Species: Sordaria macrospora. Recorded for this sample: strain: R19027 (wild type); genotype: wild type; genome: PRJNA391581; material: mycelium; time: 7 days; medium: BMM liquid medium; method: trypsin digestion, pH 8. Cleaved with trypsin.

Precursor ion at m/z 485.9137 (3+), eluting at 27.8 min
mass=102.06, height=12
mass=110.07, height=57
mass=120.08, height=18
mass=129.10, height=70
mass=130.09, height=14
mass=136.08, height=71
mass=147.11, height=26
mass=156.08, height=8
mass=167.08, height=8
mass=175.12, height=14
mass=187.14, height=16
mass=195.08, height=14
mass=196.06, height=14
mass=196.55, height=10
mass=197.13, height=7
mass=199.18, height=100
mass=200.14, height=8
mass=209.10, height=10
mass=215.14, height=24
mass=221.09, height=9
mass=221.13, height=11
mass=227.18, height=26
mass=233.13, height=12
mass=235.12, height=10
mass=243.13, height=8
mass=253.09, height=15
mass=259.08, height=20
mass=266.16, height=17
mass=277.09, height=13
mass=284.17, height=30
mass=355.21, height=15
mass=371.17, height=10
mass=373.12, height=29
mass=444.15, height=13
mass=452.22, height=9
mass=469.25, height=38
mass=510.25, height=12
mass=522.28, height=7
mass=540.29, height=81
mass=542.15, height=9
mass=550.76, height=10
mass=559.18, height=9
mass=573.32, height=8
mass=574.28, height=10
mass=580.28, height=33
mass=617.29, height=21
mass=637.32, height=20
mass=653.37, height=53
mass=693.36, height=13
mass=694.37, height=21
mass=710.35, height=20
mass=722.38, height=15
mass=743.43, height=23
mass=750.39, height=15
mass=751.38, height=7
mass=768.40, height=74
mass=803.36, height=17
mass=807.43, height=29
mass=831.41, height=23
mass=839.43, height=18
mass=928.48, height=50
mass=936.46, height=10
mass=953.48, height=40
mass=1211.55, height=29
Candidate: LLEM[+15.9949]NADLANAHK (0.99)
PTMs: oxidation on M4
Molecular formula: C61H102N18O21S
Error: +0.3 ppm
Intensity explained: 59%
Organism: Sordaria macrospora
Order taken from the database: none
Labelled peaks: 147.11 [y1], 284.17 [y2], 355.21 [y3], 469.25 [y4], 540.29 [y5], 653.37 [y6], 768.40 [y7], 839.43 [y8], 953.48 [y9], 550.76 [y10²⁺], 227.18 [b2], 617.29 [b5], 803.36 [b7], 129.10 [y1-H2O], 130.09 [y1-NH3], 266.16 [y2-H2O], 452.22 [y4-NH3], 750.39 [y7-H2O], 936.46 [y9-NH3], 1211.55 [y11-H2O], 199.18 [a2], 209.10 [int. AH], 215.14 [int. LE-CO], 243.13 [int. LE], 259.08 [int. EM[+15.9949]-H2O], 277.09 [int. EM[+15.9949]], 102.06 [E immonium], 110.07 [H immonium]